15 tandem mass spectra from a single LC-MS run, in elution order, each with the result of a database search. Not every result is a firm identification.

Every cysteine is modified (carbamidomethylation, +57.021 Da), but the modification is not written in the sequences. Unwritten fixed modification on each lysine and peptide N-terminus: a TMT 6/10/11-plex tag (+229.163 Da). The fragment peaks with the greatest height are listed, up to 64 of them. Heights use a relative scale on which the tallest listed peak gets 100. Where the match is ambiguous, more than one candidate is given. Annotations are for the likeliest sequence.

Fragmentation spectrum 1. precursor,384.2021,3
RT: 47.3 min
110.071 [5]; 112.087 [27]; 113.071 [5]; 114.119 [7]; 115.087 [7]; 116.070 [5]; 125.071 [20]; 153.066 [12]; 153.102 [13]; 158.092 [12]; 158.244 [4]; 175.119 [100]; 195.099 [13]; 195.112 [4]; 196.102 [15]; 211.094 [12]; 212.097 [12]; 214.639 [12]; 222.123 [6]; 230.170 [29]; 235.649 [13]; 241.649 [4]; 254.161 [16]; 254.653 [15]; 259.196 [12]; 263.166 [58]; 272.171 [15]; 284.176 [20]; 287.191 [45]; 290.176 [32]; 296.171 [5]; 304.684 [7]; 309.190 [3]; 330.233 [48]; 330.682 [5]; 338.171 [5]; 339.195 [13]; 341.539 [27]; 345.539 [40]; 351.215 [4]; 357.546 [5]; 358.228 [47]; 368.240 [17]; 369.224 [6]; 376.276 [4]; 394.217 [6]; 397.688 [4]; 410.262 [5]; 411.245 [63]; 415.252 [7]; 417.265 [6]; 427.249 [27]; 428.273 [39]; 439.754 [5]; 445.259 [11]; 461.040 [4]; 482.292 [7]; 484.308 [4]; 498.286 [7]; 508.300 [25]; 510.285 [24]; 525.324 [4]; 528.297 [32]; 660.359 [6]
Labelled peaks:
y1 +R	175.119
y3 +PR	428.273
y3^2	214.639
y4 +P	525.324
y4^2	263.166
b1 +G	287.191
b2 +A	358.228
b3 +S	445.259
y1-NH3	158.092
y3-H2O	410.262
y3-NH3	411.245
y4-NH3	508.300
y4-NH3^2	254.653
y5-H3PO4^2	304.684
b3-H2O	427.249
b4-H3PO4	528.297
b7-H3PO4^2	439.754
a1	259.196
a2	330.233
a3	417.265
PP internal	195.112
PR internal	254.161
PPR internal	351.215
imm(R-NH3)	112.087
intact tag	230.170
Candidate peptides:
* GAST(+79.97)PPRR	confident

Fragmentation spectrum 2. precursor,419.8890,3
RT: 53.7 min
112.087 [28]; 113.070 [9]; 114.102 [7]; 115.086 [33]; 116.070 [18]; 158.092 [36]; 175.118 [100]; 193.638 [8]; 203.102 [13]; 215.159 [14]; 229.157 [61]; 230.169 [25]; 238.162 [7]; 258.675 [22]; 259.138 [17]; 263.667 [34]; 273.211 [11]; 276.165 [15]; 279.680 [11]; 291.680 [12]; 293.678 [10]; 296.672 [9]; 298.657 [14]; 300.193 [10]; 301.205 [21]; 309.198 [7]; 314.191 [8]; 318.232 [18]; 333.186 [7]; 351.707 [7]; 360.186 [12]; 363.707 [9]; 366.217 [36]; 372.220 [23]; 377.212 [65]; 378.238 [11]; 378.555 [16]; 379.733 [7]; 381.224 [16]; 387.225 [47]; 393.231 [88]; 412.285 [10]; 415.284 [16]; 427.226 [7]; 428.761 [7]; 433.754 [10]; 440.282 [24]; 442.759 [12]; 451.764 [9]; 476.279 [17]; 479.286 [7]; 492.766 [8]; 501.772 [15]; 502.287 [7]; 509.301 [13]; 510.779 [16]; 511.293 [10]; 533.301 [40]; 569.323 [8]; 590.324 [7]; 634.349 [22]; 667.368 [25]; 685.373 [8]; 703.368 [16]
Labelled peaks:
y1 +R	175.118
y2 +T	276.165
y3 +T	377.212
y4 +V	476.279
y5 +G	533.301
y6 +T	634.349
b1 +A	301.205
b2^2 +R	229.157
y1-NH3	158.092
y2-NH3	259.138
y3-NH3	360.186
y7-H3PO4	703.368
b2-NH3	440.282
b3-H3PO4^2	263.667
b4-H3PO4^2	314.191
b7-H3PO4^2	442.759
a1	273.211
precursor-H3PO4^3	387.225
TT internal	203.102
imm(R-NH3)	112.087
intact tag	230.169
Candidate peptides:
* ARS(+79.97)TGVTTR	confident

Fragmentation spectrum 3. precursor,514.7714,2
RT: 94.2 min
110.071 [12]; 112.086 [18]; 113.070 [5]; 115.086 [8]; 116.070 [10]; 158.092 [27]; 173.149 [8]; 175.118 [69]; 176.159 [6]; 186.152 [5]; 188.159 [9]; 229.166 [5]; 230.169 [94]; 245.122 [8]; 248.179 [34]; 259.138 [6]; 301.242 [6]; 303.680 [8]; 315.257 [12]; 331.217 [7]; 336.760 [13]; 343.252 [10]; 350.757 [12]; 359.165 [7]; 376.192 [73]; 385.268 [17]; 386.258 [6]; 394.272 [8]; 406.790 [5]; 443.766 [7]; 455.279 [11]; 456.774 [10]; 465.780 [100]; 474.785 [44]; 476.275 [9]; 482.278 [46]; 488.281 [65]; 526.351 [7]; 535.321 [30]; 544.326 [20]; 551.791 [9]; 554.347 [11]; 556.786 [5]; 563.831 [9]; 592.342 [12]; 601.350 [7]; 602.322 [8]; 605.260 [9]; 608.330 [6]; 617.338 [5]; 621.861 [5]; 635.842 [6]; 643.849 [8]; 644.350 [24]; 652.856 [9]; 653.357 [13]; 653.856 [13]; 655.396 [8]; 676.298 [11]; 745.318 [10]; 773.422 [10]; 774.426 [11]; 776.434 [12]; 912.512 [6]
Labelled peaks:
y1 +R	175.118
y4 +VTT	476.275
b2 +VG	386.258
y1-NH3	158.092
y2-NH3	259.138
y6-H3PO4	602.322
b3-H3PO4	455.279
b4-H3PO4	554.347
b5-H3PO4	655.396
a1	301.242
precursor-H3PO4^2	465.780
imm(R-NH3)	112.086
intact tag	230.169
Candidate peptides:
* VGS(+79.97)VTTR	probable

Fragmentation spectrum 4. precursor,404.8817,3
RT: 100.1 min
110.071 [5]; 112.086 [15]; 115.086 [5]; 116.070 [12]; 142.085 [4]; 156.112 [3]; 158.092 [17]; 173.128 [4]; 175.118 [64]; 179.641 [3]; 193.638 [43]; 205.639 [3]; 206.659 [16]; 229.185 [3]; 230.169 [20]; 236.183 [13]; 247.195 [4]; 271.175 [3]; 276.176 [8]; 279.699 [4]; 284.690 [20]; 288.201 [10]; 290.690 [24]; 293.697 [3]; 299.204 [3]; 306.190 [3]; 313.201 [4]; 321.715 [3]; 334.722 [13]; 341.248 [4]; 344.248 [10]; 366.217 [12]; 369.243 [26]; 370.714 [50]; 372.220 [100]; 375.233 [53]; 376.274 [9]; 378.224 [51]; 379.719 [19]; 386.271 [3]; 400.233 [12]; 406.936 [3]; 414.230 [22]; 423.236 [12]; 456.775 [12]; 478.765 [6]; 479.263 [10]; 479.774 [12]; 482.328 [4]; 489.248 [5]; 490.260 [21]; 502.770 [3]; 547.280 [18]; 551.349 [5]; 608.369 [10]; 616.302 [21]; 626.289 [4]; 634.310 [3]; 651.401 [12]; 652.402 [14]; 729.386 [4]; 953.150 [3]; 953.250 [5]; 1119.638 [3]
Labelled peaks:
y1 +R	175.118
y2 +L	288.201
y3 +S	375.233
y4 +D	490.260
y5 +G	547.280
b1 +R	386.271
b1^2	193.638
y1-NH3	158.092
y2-NH3	271.175
y6-H3PO4	616.302
y7-H3PO4	729.386
b2-NH3	482.328
b3-H3PO4^2	284.690
b4-H3PO4^2	313.201
b5-H3PO4^2	370.714
b6-H3PO4^2	414.230
precursor-H3PO4^3	372.220
imm(R-NH3)	112.086
intact tag	230.169
Candidate peptides:
* RLS(+79.97)GDSLR	confident

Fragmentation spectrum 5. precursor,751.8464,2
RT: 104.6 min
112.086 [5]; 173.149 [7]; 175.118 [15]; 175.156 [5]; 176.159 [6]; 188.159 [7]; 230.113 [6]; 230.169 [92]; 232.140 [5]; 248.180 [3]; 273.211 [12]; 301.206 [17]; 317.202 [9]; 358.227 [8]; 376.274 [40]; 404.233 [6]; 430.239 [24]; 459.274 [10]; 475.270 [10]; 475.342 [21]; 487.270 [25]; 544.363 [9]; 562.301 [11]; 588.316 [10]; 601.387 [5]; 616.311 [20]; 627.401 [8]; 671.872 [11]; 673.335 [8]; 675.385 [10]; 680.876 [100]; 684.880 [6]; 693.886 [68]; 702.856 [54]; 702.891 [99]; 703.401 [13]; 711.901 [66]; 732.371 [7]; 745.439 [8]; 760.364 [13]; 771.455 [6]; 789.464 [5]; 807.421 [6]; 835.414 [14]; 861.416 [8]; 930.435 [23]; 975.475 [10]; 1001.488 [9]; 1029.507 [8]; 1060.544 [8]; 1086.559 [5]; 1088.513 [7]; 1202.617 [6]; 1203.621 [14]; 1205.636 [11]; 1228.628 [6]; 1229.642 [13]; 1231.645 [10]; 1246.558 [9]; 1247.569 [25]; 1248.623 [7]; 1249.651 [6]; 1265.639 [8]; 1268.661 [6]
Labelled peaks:
y1 +R	175.118
y2 +G	232.140
y4 +PT	430.239
b1 +S	317.202
b2 +S	404.233
b3 +A	475.270
b4 +S	562.301
b5 +L	675.385
b6 +C	835.414
y9-H3PO4	930.435
y10-H3PO4	1001.488
y11-H3PO4	1088.513
b8-H3PO4	975.475
a6	807.421
precursor-H3PO4^2	702.856
imm(R-NH3)	112.086
intact tag	230.169
Candidate peptides:
* SSASLCAS(+79.97)PTGR	confident

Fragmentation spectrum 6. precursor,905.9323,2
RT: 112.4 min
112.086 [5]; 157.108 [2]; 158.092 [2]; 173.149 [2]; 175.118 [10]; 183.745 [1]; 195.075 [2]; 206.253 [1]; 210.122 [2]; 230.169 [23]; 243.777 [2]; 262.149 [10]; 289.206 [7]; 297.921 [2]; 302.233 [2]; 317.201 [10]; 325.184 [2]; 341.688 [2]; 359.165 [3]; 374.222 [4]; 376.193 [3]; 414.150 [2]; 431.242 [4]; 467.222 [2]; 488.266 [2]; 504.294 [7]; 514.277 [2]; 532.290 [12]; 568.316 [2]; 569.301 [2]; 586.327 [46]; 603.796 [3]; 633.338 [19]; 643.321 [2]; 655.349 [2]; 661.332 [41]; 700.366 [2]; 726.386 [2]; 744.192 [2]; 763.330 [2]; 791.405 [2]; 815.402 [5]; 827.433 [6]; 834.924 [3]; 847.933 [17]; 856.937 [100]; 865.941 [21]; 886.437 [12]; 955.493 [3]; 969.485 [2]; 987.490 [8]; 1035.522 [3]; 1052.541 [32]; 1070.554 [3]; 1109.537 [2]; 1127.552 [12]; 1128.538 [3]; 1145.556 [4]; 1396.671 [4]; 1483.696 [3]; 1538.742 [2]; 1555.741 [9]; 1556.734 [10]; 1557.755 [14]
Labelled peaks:
y1 +R	175.118
y2 +S	262.149
y3 +N	376.193
y5 +PL	586.327
b1 +S	317.201
b2 +G	374.222
b3 +G	431.242
b4 +T	532.290
b5 +E	661.332
b7 +PG	815.402
b8 +A	886.437
b9 +T	987.490
y1-H2O	157.108
y1-NH3	158.092
y3-NH3	359.165
y5-H2O	568.316
y5-NH3	569.301
y6-H3PO4	655.349
y7-H3PO4	726.386
y8-H3PO4	827.433
y10-H3PO4	955.493
y11-H3PO4	1052.541
y15-H3PO4	1396.671
b4-H2O	514.277
b5-H2O	643.321
b9-H2O	969.485
b11-H3PO4	1127.552
a1	289.206
a4	504.294
a5	633.338
precursor-H3PO4^2	856.937
PLN internal	325.184
imm(R-NH3)	112.086
intact tag	230.169
Candidate peptides:
* SGGTEPGATAS(+79.97)PLNSR	confident

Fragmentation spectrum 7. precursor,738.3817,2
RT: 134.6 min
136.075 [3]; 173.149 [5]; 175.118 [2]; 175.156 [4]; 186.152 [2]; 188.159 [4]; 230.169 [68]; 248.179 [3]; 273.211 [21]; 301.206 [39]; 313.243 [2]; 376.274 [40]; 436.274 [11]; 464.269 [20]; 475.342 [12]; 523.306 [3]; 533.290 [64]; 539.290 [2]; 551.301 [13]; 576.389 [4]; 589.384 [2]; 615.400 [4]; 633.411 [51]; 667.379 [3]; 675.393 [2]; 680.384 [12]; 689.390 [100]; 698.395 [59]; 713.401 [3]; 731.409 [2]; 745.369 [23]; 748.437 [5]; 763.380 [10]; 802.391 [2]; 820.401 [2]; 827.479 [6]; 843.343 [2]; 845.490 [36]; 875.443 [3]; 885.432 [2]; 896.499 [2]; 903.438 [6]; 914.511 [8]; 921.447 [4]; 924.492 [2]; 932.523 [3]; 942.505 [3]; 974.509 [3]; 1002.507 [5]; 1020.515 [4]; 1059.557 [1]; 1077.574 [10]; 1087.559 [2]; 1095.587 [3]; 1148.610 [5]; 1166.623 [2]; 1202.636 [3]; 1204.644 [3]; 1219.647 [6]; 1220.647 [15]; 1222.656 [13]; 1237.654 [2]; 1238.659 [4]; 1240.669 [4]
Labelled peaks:
y1 +K	376.274
y2 +V	475.342
y3 +T	576.389
y4 +G	633.411
y5 +D	748.437
y6 +P	845.490
b1 +A	301.206
b2 +Y	464.269
b5 +S(+79.97)PD	843.343
y4-H2O	615.400
y5-NH3	731.409
y6-H2O	827.479
y7-H3PO4	914.511
y8-H3PO4	1077.574
y8-H3PO4^2	539.290
b3-H3PO4	533.290
b5-H3PO4	745.369
b6-H3PO4	802.391
b7-H3PO4	903.438
b8-H3PO4	1002.507
a1	273.211
a2	436.274
precursor-H3PO4^2	689.390
imm(Y)	136.075
intact tag	230.169
Candidate peptides:
* AYS(+79.97)PDGTVK	confident

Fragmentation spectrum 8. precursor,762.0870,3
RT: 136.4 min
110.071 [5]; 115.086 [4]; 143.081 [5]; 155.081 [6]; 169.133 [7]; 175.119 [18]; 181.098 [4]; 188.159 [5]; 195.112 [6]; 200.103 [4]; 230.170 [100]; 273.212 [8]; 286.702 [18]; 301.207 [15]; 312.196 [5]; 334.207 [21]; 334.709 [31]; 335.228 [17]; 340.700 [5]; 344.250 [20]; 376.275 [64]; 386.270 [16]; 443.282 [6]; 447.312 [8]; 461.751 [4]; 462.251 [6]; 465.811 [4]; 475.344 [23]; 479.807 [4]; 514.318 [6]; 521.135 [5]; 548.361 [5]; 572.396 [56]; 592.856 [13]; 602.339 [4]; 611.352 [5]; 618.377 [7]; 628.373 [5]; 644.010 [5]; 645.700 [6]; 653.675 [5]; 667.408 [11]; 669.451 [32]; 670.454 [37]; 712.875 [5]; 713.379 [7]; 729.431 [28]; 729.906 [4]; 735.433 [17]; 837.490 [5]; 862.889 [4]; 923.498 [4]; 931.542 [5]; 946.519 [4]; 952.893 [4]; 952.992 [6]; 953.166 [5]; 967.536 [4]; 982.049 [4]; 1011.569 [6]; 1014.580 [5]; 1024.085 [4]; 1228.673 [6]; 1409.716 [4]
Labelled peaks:
y1 +K	376.275
y2 +A	447.312
y3 +T	548.361
b1 +A	301.207
b3 +AA	443.282
b4 +A	514.318
b6^2 +SK	479.807
b8^2 +PE	592.856
b9^2 +A	628.373
y8-H3PO4	931.542
y11-H3PO4	1228.673
a1	273.212
a2	344.250
precursor-H3PO4^3	729.431
intact tag	230.170
Candidate peptides:
* AAAASKPEASGGS(+79.97)LTAK	possible
* AAAASKPEAS(+79.97)GGSLTAK	unlikely
Localization is not certain.

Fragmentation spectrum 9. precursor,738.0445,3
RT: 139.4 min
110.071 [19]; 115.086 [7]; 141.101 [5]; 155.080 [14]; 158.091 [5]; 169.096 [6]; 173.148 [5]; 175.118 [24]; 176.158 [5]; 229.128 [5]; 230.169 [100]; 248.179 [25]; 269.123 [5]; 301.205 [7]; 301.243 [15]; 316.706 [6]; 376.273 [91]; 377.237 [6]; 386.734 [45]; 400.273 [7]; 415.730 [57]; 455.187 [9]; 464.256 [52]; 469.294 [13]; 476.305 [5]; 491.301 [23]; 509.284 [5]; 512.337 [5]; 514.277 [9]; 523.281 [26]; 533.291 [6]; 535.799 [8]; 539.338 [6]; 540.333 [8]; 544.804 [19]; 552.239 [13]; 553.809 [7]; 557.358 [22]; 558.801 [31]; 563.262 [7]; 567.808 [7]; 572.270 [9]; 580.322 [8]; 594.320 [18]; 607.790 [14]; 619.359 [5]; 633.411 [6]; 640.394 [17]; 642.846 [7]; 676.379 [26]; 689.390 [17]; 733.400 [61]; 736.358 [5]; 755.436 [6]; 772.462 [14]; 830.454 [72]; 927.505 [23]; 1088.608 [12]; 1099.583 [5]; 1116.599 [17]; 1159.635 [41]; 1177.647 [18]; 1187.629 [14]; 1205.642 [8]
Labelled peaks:
y1 +K	376.273
y2 +D	491.301
y4 +GA	619.359
y5 +G	676.379
y6 +G	733.400
y7 +P	830.454
y7^2	415.730
y8 +P	927.505
y8^2	464.256
b1 +F	377.237
b2 +V	476.305
b3^2 +R	316.706
b8^2	572.270
b9^2 +A	607.790
b5-H3PO4	772.462
b5-H3PO4^2	386.734
b8-H3PO4^2	523.281
b8-H2O^2	563.262
b9-H3PO4	1116.599
b9-H3PO4^2	558.801
b10-H3PO4	1187.629
b10-H3PO4^2	594.320
b11-H3PO4^2	642.846
AP-CO internal	141.101
PG internal	155.080
AP internal	169.096
PGGG internal	269.123
PGGGAD internal	455.187
intact tag	230.169
Candidate peptides:
* FVRGT(+79.97)ESGAAPPGGGADK	probable
* FVRGTES(+79.97)GAAPPGGGADK	unlikely
Localization is not certain.

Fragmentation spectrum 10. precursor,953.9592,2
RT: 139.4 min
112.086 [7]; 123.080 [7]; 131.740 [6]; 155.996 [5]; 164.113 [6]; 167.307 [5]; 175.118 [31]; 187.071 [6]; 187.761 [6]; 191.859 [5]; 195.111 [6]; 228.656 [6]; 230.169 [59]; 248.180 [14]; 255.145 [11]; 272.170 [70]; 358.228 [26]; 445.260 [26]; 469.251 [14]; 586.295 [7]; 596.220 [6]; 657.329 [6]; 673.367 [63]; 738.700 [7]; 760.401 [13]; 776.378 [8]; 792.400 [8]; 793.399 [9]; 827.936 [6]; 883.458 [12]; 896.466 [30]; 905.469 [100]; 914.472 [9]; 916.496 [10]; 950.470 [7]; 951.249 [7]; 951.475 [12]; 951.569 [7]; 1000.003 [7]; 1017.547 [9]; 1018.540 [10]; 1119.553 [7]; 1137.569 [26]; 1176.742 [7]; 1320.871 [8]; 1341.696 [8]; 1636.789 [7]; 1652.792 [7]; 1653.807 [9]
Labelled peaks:
y1 +R	175.118
y2 +P	272.170
b1 +Q	358.228
b2 +S	445.260
b4 +ID	673.367
b5 +S	760.401
b7 +VG	916.496
b8 +T	1017.547
y2-NH3	255.145
y5-H3PO4	469.251
y8-H3PO4	792.400
y10-H3PO4	950.470
imm(R-NH3)	112.086
intact tag	230.169
Candidate peptides:
* QSIDSVGTPPEAGS(+79.97)PR	confident

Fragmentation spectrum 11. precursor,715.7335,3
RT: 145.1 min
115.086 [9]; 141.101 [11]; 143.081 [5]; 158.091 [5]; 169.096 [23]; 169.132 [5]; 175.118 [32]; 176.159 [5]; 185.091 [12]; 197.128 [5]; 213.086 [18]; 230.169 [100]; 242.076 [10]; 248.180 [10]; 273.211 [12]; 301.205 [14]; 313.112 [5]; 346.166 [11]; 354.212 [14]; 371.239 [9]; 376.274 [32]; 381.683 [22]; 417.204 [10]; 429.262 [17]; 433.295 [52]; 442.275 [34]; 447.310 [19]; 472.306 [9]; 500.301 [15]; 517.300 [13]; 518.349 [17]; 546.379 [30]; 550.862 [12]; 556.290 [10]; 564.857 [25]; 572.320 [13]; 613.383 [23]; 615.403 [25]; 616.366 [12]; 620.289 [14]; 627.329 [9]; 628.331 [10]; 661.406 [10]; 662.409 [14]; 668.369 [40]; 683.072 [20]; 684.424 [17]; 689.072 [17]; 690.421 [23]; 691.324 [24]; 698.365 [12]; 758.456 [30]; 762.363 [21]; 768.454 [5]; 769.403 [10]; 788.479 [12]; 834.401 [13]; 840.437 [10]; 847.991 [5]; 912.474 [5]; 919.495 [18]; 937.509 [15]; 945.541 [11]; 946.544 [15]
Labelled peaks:
y1 +R	175.118
y3 +PV	371.239
y4 +A	442.275
y6 +PE	668.369
b1 +A	301.205
b2 +Q	429.262
b3 +A	500.301
b4 +L	613.383
b5 +A	684.424
b7^2 +SK	564.857
y1-NH3	158.091
y3-NH3	354.212
y9-H3PO4	919.495
b10-H3PO4^2	690.421
a1	273.211
a3	472.306
precursor-H3PO4^3	683.072
intact tag	230.169
Candidate peptides:
* AQALASKPAT(+79.97)PEAPVR	probable
* AQALAS(+79.97)KPATPEAPVR	unlikely
Localization is not certain.

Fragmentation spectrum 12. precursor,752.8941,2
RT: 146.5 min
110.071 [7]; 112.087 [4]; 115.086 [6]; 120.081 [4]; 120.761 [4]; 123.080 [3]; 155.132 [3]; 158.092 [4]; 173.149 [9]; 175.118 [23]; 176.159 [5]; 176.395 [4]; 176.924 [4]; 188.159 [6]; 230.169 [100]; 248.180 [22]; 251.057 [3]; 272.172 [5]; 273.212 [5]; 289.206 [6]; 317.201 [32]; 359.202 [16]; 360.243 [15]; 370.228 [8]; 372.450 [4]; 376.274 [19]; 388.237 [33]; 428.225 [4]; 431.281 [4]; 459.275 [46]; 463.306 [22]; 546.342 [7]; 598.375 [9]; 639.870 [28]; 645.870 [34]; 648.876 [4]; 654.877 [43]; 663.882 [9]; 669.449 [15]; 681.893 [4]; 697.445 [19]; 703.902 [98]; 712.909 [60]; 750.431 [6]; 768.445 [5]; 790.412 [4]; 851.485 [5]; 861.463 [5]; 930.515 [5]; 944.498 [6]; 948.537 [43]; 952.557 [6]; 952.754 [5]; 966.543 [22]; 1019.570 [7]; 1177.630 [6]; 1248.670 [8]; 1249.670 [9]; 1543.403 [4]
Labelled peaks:
y1 +K	376.274
y2 +S	463.306
b1 +S	317.201
b2 +A	388.237
b3 +A	459.275
b7	861.463
y3-H3PO4	546.342
y5-H3PO4	750.431
y6-H3PO4	851.485
y7-H3PO4	948.537
y8-H3PO4	1019.570
b2-H2O	370.228
b8-H3PO4	944.498
a1	289.206
a2	360.243
a3	431.281
precursor-H3PO4^2	703.902
imm(F)	120.081
intact tag	230.169
Candidate peptides:
* SAAPTGFT(+79.97)SK	probable

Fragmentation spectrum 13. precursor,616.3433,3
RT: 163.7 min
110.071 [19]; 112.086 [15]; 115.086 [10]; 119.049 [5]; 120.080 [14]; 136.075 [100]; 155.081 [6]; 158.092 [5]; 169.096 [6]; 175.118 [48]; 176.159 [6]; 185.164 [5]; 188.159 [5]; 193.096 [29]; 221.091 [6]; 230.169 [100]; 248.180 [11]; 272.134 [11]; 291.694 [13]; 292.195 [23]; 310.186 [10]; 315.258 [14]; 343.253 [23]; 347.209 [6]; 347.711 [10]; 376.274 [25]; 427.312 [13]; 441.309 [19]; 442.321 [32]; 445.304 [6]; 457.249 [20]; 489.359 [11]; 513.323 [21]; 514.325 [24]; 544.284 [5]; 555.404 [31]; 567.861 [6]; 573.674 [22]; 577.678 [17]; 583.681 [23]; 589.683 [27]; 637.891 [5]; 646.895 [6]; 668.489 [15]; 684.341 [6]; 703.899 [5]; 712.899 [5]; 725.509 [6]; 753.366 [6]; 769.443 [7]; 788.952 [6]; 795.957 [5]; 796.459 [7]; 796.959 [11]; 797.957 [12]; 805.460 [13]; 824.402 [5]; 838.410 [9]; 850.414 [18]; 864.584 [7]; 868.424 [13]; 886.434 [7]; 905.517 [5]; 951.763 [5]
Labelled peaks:
y1 +R	175.118
y4 +PAN	457.249
y5 +S	544.284
b1 +I	343.253
b2 +V	442.321
b3 +I	555.404
b4 +L	668.489
b5 +G	725.509
b6^2 +R	441.309
y1-NH3	158.092
y2-NH3	272.134
y7-H3PO4	684.341
y9-H3PO4	868.424
y14-H3PO4^2	703.899
b6-NH3	864.584
b9-H3PO4^2	567.861
b11-H3PO4^2	646.895
a1	315.258
precursor-H3PO4^3	583.681
imm(R-NH3)	112.086
intact tag	230.169
Candidate peptides:
* IVILGRPSS(+79.97)ASPANR	likely
* IVILGRPS(+79.97)SASPANR	unlikely
* IVILGRPSSAS(+79.97)PANR	unlikely
Localization is not certain.

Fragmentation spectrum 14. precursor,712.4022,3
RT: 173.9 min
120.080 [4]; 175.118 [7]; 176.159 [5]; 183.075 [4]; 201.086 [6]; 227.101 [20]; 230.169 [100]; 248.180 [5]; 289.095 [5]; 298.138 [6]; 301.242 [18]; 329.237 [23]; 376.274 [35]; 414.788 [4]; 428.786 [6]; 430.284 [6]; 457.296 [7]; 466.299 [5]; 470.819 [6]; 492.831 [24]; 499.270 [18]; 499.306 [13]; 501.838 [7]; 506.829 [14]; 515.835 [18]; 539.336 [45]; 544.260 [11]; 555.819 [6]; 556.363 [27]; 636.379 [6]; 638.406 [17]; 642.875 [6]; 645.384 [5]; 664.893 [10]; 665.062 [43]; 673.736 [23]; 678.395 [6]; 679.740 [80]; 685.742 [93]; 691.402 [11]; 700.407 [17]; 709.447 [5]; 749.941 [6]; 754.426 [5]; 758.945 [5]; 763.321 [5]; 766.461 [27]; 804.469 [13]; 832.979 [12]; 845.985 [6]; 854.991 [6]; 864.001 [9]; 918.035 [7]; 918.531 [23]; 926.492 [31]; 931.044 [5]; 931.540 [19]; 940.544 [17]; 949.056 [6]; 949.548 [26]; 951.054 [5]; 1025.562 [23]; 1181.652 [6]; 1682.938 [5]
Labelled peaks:
y1 +K	376.274
y2 +Y	539.336
y3 +V	638.406
y4 +A	709.447
y5 +G	766.461
y6 +C	926.492
y7 +V	1025.562
y9 +GV	1181.652
b1 +V	329.237
b2 +T	430.284
b6^2	555.819
y11-H3PO4^2	804.469
y12-H3PO4^2	854.991
b3-H3PO4	499.306
b4-H3PO4^2	428.786
b5-H3PO4^2	457.296
b6-H3PO4^2	506.829
b7-H3PO4^2	556.363
b8-H3PO4^2	636.379
b9-H3PO4^2	664.893
b10-H3PO4^2	700.407
b11-H3PO4^2	749.941
a1	301.242
precursor-H3PO4^3	679.740
CGA internal	289.095
intact tag	230.169
Candidate peptides:
* VTS(+79.97)KGVVCGAVYK	confident

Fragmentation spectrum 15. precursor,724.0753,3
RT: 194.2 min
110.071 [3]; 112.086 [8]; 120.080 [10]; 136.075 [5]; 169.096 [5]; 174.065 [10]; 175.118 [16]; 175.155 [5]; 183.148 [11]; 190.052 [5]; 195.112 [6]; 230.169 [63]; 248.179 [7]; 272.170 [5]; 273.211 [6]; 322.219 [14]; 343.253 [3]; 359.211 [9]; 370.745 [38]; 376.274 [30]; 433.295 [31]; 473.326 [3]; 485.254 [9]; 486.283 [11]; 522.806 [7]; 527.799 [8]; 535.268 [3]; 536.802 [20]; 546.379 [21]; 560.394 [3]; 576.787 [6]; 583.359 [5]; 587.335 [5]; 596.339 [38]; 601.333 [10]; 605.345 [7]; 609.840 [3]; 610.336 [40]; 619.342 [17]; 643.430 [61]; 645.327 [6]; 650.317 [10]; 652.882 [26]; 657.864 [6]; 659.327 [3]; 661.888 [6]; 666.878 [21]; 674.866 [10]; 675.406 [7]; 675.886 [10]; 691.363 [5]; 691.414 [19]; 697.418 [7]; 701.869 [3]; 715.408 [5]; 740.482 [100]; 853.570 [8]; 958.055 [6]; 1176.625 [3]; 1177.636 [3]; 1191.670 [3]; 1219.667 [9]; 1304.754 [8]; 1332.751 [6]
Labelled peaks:
y1 +K	376.274
y2 +G	433.295
y3 +L	546.379
y4 +P	643.430
y4^2	322.219
y5 +P	740.482
y5^2	370.745
y6 +L	853.570
b1 +E	359.211
b5^2	535.268
b7^2 +TF	659.327
b3-H3PO4	485.254
b5-H3PO4^2	486.283
b6-H3PO4^2	536.802
b6-H2O^2	576.787
b7-H3PO4	1219.667
b7-H3PO4^2	610.336
b7-H2O^2	650.317
b8-H3PO4	1332.751
b8-H3PO4^2	666.878
b9-H3PO4^2	715.408
precursor-H3PO4^3	691.414
PP internal	195.112
imm(F)	120.080
intact tag	230.169
Candidate peptides:
* EGS(+79.97)KETFLPPLGK	confident

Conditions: The sample was prepared from Chlamydomonas reinhardtii. Recorded for this sample: method: TMT 6-plex, Q Exactive Plus. Digestion of the proteins employed trypsin. The data were collected using HCD fragmentation.